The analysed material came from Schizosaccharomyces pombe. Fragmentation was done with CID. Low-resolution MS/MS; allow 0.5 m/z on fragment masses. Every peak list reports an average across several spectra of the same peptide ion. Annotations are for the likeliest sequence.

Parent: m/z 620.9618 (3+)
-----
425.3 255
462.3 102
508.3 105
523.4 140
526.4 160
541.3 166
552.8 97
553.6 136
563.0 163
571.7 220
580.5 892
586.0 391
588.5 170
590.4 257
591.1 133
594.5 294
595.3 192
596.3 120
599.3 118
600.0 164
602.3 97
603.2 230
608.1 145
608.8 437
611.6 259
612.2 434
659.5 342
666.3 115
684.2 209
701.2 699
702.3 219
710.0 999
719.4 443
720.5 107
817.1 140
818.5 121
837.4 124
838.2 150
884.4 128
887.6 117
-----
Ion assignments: 425.3 (b4-H2O) | 462.3 (y4) | 526.4 (b5-H2O) | 580.5 (y10++) | 590.4 (y5) | 659.5 (y12++) | 710.0 (y13++) | 719.4 (y6) | 720.5 (y6 13C) | 817.1 (y15++) | 818.5 (y7)
Matches: {"EVTITSAPDEVEQDEAK": "99%"}
Organism: Schizosaccharomyces pombe